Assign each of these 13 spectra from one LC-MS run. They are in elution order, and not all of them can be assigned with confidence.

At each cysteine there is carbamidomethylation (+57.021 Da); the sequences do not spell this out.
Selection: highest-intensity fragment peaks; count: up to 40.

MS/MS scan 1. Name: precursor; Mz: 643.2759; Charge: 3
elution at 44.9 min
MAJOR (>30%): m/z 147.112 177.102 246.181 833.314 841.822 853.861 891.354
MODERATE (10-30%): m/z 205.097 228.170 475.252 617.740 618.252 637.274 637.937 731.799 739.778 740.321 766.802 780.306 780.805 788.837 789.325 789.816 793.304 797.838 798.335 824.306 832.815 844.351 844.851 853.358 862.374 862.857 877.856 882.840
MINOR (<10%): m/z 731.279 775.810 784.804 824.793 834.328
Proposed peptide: GFEDNNKGYFKDNDVK + a calcium ion in place of two protons (+37.947 Da) (site open) [tentative]
Precursor neutral mass: 1926.806 Da
Assignments: [(147.112, "y1"), (177.102, "a2"), (205.097, "b2"), (228.170, "y2-H2O"), (246.181, "y2"), (475.252, "y4"), (637.274, "precursor-H2O+++"), (740.321, "y12++"), (788.837, "y13-H2O++"), (789.325, "y13-NH3++"), (797.838, "y13++"), (798.335, "y13++ iso1"), (832.815, "b14-H2O++"), (833.314, "b14-NH3++"), (841.822, "b14++"), (844.351, "b8-H2O"), (853.358, "y14-H2O++"), (853.861, "y14-NH3++"), (862.374, "b8"), (882.840, "b15-NH3++"), (891.354, "b15++")]

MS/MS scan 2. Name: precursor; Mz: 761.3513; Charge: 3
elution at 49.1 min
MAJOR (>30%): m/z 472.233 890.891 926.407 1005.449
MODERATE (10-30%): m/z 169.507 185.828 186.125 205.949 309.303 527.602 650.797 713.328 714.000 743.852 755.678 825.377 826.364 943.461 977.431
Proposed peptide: SGKGTAMAYDQ(deam)IDGAPEERER [fair]
Precursor neutral mass: 2281.032 Da
Assignments: [(186.125, "int. GK"), (472.233, "y8++"), (713.328, "y19+++"), (755.678, "precursor-NH3+++"), (825.377, "y14++"), (890.891, "y15++"), (926.407, "y16++"), (943.461, "y8"), (1005.449, "y18++")]

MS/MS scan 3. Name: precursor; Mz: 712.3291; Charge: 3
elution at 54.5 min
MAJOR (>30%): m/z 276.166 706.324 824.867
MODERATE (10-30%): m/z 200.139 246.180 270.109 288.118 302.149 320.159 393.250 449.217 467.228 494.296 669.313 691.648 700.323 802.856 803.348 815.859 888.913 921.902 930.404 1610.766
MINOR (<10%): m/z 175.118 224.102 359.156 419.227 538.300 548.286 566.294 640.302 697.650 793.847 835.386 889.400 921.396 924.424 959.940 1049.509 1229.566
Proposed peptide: ESAAKPAAAAPAPEGEFPETR and a calcium ion in place of two protons (+37.947 Da), position not fixed by the fragments [tentative]
Precursor neutral mass: 2133.965 Da
Assignments: [(175.118, "y1"), (200.139, "int. AK"), (270.109, "b3-H2O"), (276.166, "y2"), (288.118, "b3"), (359.156, "b4"), (566.294, "b6-H2O"), (640.302, "y19+++"), (669.313, "y20+++"), (706.324, "precursor-H2O+++"), (815.859, "y16-H2O++"), (824.867, "y16++"), (835.386, "y7"), (888.913, "y17++"), (921.396, "b19-H2O++"), (921.902, "b19-NH3++"), (924.424, "y18++"), (930.404, "b19++"), (959.940, "y19++")]

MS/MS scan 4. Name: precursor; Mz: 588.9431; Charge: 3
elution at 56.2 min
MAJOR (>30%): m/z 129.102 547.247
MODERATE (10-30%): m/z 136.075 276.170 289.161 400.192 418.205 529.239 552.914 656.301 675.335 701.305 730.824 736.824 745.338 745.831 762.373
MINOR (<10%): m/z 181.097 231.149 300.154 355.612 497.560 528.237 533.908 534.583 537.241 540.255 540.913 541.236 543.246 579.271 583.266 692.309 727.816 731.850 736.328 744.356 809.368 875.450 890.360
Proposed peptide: FKAEVYVLSKEEGGR with an iron(III) ion in place of three protons (+52.911 Da); the site is not settled [good]
Precursor neutral mass: 1763.807 Da
Assignments: [(136.075, "Imm-Y"), (276.170, "b2"), (289.161, "y3"), (400.192, "y4-H2O"), (418.205, "y4"), (529.239, "y5-H2O"), (547.247, "y5"), (583.266, "precursor-NH3+++"), (675.335, "y6"), (701.305, "y12-NH3++"), (736.328, "y13-H2O++"), (736.824, "y13-NH3++"), (744.356, "y7-H2O"), (745.338, "y13++"), (762.373, "y7"), (809.368, "y14++"), (875.450, "y8"), (890.360, "b7")]

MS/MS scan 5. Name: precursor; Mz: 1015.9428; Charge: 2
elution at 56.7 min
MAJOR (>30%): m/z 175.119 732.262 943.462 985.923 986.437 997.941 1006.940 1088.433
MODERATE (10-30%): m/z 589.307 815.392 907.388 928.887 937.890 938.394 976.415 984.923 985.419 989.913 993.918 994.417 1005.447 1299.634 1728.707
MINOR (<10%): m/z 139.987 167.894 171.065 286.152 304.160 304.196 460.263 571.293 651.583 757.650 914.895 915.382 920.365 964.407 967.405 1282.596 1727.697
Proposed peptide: GTAMAYDQIDGAPEERER with a sodium ion in place of a proton (+21.982 Da); the site is not settled [tentative]
Precursor neutral mass: 2029.871 Da
Assignments: [(175.119, "y1"), (286.152, "y2-H2O"), (304.160, "y2"), (460.263, "y3"), (571.293, "y4-H2O"), (589.307, "y4"), (732.262, "b7"), (815.392, "y6"), (920.365, "b17-NH3++"), (928.887, "b17++"), (943.462, "y8"), (1006.940, "precursor-H2O++"), (1088.433, "b10"), (1282.596, "y11-NH3"), (1299.634, "y11"), (1727.697, "b16"), (1728.707, "b16 iso1")]

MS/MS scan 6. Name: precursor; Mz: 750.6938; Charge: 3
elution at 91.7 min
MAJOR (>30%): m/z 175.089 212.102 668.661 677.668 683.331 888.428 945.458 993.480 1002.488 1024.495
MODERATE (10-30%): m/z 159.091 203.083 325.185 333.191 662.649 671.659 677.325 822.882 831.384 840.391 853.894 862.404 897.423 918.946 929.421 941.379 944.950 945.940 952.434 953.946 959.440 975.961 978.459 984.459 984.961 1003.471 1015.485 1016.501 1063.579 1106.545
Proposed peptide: AMPNLSVIRPADGNETAAAWK with a calcium ion in place of two protons (+37.947 Da); the site is not settled [tentative]
Precursor neutral mass: 2249.060 Da
Assignments: [(159.091, "Imm-W"), (175.089, "a2"), (203.083, "b2"), (325.185, "int. PNL"), (333.191, "y2"), (683.331, "y19+++"), (853.894, "y16-NH3++"), (862.404, "y16++"), (918.946, "y17++"), (959.440, "b19++"), (975.961, "y18++"), (1015.485, "y19-H2O++"), (1024.495, "y19++")]

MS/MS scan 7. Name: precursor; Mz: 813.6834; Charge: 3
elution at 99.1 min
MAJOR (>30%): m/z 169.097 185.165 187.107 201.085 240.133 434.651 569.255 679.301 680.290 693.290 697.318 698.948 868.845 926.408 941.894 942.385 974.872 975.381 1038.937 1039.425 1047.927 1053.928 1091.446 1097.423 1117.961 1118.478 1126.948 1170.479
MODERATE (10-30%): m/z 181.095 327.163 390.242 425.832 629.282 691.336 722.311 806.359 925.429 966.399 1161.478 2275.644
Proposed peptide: VSASPDSADVYMGPVIDQGSYDK with a calcium ion in place of two protons (+37.947 Da) (unlocalised) [tentative]
Precursor neutral mass: 2438.028 Da
Assignments: [(169.097, "b2-H2O"), (187.107, "b2"), (240.133, "b3-H2O"), (327.163, "b4-H2O"), (569.255, "y5"), (679.301, "y6-H2O"), (680.290, "y6-NH3"), (697.318, "y6"), (925.429, "y8"), (941.894, "y17++"), (1038.937, "y19-H2O++"), (1039.425, "y19-NH3++"), (1047.927, "y19++"), (1091.446, "y20++"), (1117.961, "y21-H2O++"), (1126.948, "y21++"), (1161.478, "y22-H2O++"), (1170.479, "y22++")]

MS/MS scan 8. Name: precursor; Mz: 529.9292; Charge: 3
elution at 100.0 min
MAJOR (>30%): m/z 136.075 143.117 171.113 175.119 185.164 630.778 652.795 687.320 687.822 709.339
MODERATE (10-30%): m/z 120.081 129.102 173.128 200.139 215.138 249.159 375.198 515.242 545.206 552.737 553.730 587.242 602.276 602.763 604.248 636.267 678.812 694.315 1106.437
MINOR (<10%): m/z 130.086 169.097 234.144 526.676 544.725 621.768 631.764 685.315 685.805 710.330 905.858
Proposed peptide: AVITVPAYFNDAER plus a sodium ion in place of a proton (+21.982 Da), site not determined [tentative]
Precursor neutral mass: 1586.766 Da
Assignments: [(120.081, "Imm-F"), (136.075, "Imm-Y"), (143.117, "a2"), (169.097, "int. PA"), (171.113, "b2"), (175.119, "y1"), (215.138, "int. IT"), (375.198, "y3"), (552.737, "y9++"), (602.276, "y10++"), (652.795, "y11++"), (709.339, "y12++")]

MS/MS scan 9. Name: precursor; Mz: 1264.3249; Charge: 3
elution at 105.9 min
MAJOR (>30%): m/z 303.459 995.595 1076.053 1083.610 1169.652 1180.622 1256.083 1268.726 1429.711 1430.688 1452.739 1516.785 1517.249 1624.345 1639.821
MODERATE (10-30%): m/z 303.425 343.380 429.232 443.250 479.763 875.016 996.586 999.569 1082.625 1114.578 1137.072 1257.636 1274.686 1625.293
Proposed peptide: VSELLSEKLDEADPISQNYFLEVSSPGAERPLKK as its M+2 isotope [good]
Modified residues: none | Precursor neutral mass: 3789.953 Da (M+2 peak) | Residues the ladder does not order: V1-L4, S6-L9, E11-D13, P14-I15, S16-E22, P26-K34
Assignments: [(429.232, "b4"), (443.250, "int. SELL"), (995.595, "y9"), (999.569, "b9"), (1082.625, "y10"), (1114.578, "b10"), (1169.652, "y11"), (1180.622, "y21++"), (1257.636, "precursor-H2O+++"), (1268.726, "y12"), (1429.711, "b13"), (1624.345, "y29++"), (1639.821, "b15")]

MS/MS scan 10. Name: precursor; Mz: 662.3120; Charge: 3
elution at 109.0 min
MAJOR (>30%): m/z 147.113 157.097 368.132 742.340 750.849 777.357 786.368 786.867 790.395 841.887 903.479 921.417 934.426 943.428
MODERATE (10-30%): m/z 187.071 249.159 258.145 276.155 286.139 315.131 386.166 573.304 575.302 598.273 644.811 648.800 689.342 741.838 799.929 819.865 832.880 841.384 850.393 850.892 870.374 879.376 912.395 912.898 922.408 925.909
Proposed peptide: VGEQAPDFTVLTNGLEEK with a calcium ion in place of two protons (+37.947 Da); the site is not settled [good]
Precursor neutral mass: 1983.914 Da
Assignments: [(147.113, "y1"), (157.097, "b2"), (187.071, "int. GE"), (258.145, "a3"), (276.155, "y2"), (286.139, "b3"), (315.131, "int. GEQ"), (386.166, "int. GEQA"), (575.302, "y5"), (689.342, "y6"), (741.838, "y13-H2O++"), (742.340, "y13-NH3++"), (750.849, "y13++"), (777.357, "y14-H2O++"), (786.368, "y14++"), (786.867, "y14++ iso1"), (790.395, "y7"), (841.384, "y15-H2O++"), (841.887, "y15-NH3++"), (850.393, "y15++"), (850.892, "y15++ iso1"), (903.479, "y8"), (934.426, "y17-H2O++"), (943.428, "y17++")]

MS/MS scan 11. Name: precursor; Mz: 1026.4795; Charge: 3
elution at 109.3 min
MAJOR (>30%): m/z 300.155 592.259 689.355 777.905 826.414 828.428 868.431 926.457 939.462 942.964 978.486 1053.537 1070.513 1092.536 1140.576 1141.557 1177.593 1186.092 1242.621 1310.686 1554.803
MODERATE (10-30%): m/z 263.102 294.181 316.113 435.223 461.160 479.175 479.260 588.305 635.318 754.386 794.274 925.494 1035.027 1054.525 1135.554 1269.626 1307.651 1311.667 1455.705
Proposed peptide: FDSEDEAVDIANDTPFGLSGAVHTANVER as its M+1 isotope [firm]
Modified residues: none | Precursor neutral mass: 3076.417 Da (M+1 peak) | Residues the ladder does not order: F1-D2, S3-E4, D5-E6, N12-D13, P15-F16, G17-L18, G20-A21, A25-R29
Assignments: [(263.102, "b2"), (300.155, "int. EAV"), (316.113, "int. DEA"), (461.160, "b4-H2O"), (479.175, "b4"), (588.305, "y5"), (689.355, "y6"), (777.905, "y15++"), (794.274, "b7"), (826.414, "y7"), (828.428, "y16++"), (925.494, "y8"), (942.964, "y18++"), (978.486, "y19++"), (1035.027, "y20++"), (1053.537, "y10"), (1092.536, "y21++"), (1140.576, "y11"), (1177.593, "y23++"), (1310.686, "y13"), (1554.803, "y15")]

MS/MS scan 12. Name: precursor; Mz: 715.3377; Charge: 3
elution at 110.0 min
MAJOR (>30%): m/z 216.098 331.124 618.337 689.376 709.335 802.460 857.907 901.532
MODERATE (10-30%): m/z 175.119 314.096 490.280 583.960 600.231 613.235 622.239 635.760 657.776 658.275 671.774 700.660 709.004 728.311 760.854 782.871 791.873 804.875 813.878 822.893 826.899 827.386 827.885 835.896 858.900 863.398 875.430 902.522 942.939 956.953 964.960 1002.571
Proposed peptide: TNDVAGDGTTTATVLAQAMIR plus a calcium ion in place of two protons (+37.947 Da), site not determined [good]
Precursor neutral mass: 2142.991 Da
Assignments: [(175.119, "y1"), (216.098, "b2"), (314.096, "b3-NH3"), (331.124, "b3"), (490.280, "y4"), (618.337, "y5"), (689.376, "y6"), (709.335, "precursor-H2O+++"), (802.460, "y7"), (813.878, "y16-NH3++"), (857.907, "y17++"), (901.532, "y8"), (964.960, "y19++"), (1002.571, "y9")]

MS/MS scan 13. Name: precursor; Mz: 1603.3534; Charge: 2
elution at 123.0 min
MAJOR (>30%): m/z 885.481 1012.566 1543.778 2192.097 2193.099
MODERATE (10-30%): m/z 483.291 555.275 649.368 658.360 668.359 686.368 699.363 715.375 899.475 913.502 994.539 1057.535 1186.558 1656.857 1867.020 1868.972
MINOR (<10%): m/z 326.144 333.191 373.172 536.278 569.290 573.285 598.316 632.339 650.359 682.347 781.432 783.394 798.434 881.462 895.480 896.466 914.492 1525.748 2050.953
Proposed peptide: ITVTDGVLNVPN(deam)NPIIPFIEGDGIGPDIWK as its M+1 isotope [tentative] / ITVTDGVLNVPNN(deam)PIIPFIEGDGIGPDIWK as its M+1 isotope [speculative] / ITVTDGVLNVPNNPIIPFIEGDGIGPDIWK as its M+2 isotope [speculative]
Deamidation and a 13C precursor both add about 1 Da.
Precursor neutral mass: 3204.692 Da (M+1 peak)
Assignments, assuming the first: [(333.191, "y2"), (373.172, "int. VTDG"), (569.290, "b6-H2O"), (658.360, "y5"), (668.359, "b7-H2O"), (686.368, "b7"), (715.375, "y6"), (781.432, "b8-H2O"), (885.481, "y8"), (895.480, "b9-H2O"), (896.466, "b9-NH3"), (913.502, "b9"), (994.539, "b10-H2O"), (1012.566, "b10"), (1057.535, "y10"), (1186.558, "y11"), (1525.748, "y14-H2O"), (1543.778, "y14"), (1656.857, "y15"), (1867.020, "y17"), (2193.099, "y20")]

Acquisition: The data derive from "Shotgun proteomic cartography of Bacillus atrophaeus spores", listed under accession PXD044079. In terms of species, the sample is from Bacillus atrophaeus ATCC 9372. Recorded for this sample: strain: ATCC 9372; material: spores; extract: SDS-PAGE single band, trypsin digest. The proteins underwent trypsin digestion. Instrument = Q Exactive HF.